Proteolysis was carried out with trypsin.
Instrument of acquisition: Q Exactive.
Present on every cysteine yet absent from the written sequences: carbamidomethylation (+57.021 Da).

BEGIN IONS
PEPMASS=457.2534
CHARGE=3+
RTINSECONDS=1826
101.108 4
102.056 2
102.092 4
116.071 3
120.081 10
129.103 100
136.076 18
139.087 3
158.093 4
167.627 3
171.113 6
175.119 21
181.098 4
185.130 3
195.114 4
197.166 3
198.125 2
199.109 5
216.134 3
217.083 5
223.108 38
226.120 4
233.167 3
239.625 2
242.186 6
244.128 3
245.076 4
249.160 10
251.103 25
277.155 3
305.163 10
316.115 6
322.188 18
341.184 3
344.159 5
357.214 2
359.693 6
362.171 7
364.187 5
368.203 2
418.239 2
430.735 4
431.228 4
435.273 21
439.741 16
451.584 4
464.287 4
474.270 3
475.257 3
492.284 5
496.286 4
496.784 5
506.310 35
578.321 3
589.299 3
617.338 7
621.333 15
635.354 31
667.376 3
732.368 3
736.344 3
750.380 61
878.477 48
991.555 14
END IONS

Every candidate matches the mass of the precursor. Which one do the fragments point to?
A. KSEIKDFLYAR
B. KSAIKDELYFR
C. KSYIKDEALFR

C = KSYIKDEALFR. b and y ions that find a matching peak: 3 for A, 5 for B and 14 for C.

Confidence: 0.99
Peak assignments: 101.108 a1, 102.056 E immonium, 120.081 F immonium, 136.076 Y immonium, 158.093 y1-NH3, 175.119 y1, 181.098 b3-H2O++, 185.130 internal AL, 198.125 b2-H2O, 199.109 b2-NH3, 216.134 b2, 217.083 internal DE-CO, 223.108 internal SY-CO, 242.186 internal IK, 244.128 internal KD, 245.076 internal DE, 249.160 internal YI-CO, 251.103 internal SY, 277.155 internal YI, 305.163 y2-NH3, 316.115 internal DEA, 322.188 y2, 357.214 internal IKD, 359.693 b6-NH3++, 362.171 b3-NH3, 364.187 internal SYI, 368.203 b6++, 430.735 y7-H2O++, 431.228 y7-NH3++, 435.273 y3, 439.741 y7++, 451.584 precursor-NH3+++, 464.287 a4, 474.270 b4-H2O, 475.257 b4-NH3, 492.284 b4, 496.286 y8++, 496.784 y8++ iso1, 506.310 y4, 617.338 y5-H2O, 621.333 y10++, 635.354 y5, 732.368 y6-H2O, 750.380 y6, 878.477 y7, 991.555 y8